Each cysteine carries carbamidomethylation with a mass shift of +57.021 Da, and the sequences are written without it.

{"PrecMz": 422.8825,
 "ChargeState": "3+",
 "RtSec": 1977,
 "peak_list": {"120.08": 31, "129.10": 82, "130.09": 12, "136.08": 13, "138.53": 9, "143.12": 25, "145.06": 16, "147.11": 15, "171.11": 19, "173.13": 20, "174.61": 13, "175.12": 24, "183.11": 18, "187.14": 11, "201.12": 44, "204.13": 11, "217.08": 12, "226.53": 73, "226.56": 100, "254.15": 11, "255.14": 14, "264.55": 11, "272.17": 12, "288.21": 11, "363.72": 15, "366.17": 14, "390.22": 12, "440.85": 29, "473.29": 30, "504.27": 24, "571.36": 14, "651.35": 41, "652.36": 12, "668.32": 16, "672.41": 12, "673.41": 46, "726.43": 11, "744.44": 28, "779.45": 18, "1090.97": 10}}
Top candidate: GSDEVKFDTLR
Conf.: 99%
PTMs: none
Chemical formula: C54H87N15O20
Calculated monoisotopic mass: 1265.6252 Da
Precursor error: +0.4 ppm
Bonds covered: 6 of 10
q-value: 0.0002
Precursor neutral mass: 1265.626 Da
Residues the ladder does not order: G1-S2, D3-V5, D8-T9
Labelled peaks: y5 at 651.35; immonium F at 120.08; y1 at 175.12; y4 at 504.27; y6 at 779.45; b2 at 145.06; y6(2+) at 390.22; y2 at 288.21

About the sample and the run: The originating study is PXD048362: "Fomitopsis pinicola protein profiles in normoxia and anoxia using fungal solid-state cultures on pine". The sample under study is from Fomitopsis pinicola. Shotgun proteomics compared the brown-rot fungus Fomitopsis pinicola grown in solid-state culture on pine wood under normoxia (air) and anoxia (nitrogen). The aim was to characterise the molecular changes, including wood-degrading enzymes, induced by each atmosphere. Proteins were digested with trypsin. Acquisition instrument: Orbitrap Exploris 480.